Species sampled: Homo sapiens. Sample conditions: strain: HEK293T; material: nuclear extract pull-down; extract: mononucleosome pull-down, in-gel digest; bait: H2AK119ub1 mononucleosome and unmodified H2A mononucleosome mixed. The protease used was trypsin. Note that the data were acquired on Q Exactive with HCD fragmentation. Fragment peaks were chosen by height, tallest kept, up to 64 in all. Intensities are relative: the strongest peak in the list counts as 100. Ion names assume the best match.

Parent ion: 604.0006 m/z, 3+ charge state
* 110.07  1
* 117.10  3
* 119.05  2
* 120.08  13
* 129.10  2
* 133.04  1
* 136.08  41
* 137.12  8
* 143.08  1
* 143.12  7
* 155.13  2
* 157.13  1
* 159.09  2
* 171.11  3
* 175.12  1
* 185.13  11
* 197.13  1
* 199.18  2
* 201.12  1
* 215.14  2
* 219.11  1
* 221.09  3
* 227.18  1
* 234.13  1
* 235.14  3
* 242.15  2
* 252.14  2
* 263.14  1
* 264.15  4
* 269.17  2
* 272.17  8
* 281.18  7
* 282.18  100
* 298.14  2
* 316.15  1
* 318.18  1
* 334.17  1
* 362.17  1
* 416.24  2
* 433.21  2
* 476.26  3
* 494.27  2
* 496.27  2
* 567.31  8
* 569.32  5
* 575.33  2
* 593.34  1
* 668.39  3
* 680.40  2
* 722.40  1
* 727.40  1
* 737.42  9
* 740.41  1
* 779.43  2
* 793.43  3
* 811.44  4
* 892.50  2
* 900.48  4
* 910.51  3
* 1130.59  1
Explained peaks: 185.13 y1, 282.18 y2, 496.27 y4, 567.31 y5, 680.40 y6, 737.42 y7, 900.48 y8, 494.27 b4, 593.34 b5, 740.41 b6, 811.44 b7, 910.51 b8, 1130.59 b10, 476.26 b4-H2O, 575.33 b5-H2O, 722.40 b6-H2O, 793.43 b7-H2O, 892.50 b8-H2O, 215.14 a2, 143.12 int AV-CO, 171.11 int AV, 219.11 int FA, 221.09 int YG, 235.14 int VY-CO, 242.15 int GIA, 252.14 int K[Label:13C(6)15N(2)]D, 263.14 int VY, 318.18 int VFA, 334.17 int AVY, 362.17 int DVF, 433.21 int DVFA, 120.08 imm F, 136.08 imm Y
First choice: EIK[Label:13C(6)15N(2)]DVFAVYGIAVDPR[Label:13C(6)15N(4)]
Probability: 0.99
Elemental formula: C71[13C]12H130N14[15N]6O24
Precursor mass error: +0.5 ppm
Explained intensity: 78%
Bonds covered: 11 of 15
Residues the ladder does not order: E1-D4, V13-D14